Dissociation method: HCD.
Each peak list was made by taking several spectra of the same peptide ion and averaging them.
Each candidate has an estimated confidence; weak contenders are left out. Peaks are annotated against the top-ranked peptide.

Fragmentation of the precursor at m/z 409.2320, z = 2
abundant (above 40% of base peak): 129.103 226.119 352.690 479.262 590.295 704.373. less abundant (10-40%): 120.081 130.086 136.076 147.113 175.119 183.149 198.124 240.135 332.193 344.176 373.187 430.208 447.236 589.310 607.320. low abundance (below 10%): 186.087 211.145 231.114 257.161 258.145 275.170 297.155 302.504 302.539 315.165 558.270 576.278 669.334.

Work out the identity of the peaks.
147.113: y1 | 275.170: y2 | 332.193: y3 | 479.262: y4 | 240.135: y4 2+ | 607.320: y5 | 704.373: y6 | 352.690: y6 2+ | 211.145: b2 | 129.103: y1-H2O | 130.086: y1-NH3 | 257.161: y2-H2O | 258.145: y2-NH3 | 315.165: y3-NH3 | 590.295: y5-NH3 | 344.176: y6-NH3 2+ | 183.149: a2 | 186.087: int GQ | 198.124: int PQ-CO | 226.119: int PQ | 373.187: int PQF | 430.208: int PQFG | 558.270: int PQFGQ | 120.081: imm(F)

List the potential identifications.
- IPQFGQK (99%)

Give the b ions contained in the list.
b2.

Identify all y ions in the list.
y1, y2, y3, y4, y5 and y6.